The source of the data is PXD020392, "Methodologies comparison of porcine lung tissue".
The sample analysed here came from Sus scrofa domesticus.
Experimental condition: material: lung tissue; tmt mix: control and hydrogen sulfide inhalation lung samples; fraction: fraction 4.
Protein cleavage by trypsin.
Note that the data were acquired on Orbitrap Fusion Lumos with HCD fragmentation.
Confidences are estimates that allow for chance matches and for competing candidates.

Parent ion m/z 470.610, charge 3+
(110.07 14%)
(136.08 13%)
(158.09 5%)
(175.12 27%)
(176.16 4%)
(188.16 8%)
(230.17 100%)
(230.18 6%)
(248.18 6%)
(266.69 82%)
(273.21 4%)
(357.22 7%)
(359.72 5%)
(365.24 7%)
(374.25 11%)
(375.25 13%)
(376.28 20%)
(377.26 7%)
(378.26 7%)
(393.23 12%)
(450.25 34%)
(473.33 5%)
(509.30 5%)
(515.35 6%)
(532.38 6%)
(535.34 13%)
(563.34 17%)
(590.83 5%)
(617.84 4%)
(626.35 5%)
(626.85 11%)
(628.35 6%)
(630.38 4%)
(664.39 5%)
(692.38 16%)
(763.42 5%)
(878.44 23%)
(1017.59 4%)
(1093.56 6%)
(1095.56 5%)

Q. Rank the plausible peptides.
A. [TMT6plex]-YGIEADK[TMT6plex]R
Confidence in the match: high, 99%

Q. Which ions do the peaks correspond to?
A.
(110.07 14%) [unknown]
(136.08 13%) [immonium Y]
(158.09 5%) [y1-17]
(175.12 27%) [y1]
(176.16 4%) [unknown]
(188.16 8%) [unknown]
(230.17 100%) [whole tag]
(230.18 6%) [unknown]
(248.18 6%) [unknown]
(266.69 82%) [y2^2]
(273.21 4%) [unknown]
(357.22 7%) [unknown]
(359.72 5%) [y4^2]
(365.24 7%) [a1]
(374.25 11%) [unknown]
(375.25 13%) [unknown]
(376.28 20%) [unknown]
(377.26 7%) [unknown]
(378.26 7%) [unknown]
(393.23 12%) [b1]
(450.25 34%) [b2]
(473.33 5%) [unknown]
(509.30 5%) [y7^2]
(515.35 6%) [y2-17]
(532.38 6%) [y2]
(535.34 13%) [a3]
(563.34 17%) [b3]
(590.83 5%) [unknown]
(617.84 4%) [unknown]
(626.35 5%) [unknown]
(626.85 11%) [unknown]
(628.35 6%) [unknown]
(630.38 4%) [y3-17]
(664.39 5%) [a4]
(692.38 16%) [b4]
(763.42 5%) [b5]
(878.44 23%) [b6]
(1017.59 4%) [y7]
(1093.56 6%) [unknown]
(1095.56 5%) [unknown]

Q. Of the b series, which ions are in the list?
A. b1, b2, b3, b4, b5 and b6.

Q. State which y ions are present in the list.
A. y1, y2, y4 and y7.

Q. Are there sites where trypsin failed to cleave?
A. The sequence shows 1: after K7.

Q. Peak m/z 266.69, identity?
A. The signal at m/z 266.69 corresponds to y2^2, namely the last 2 residues (KR), charge 2+.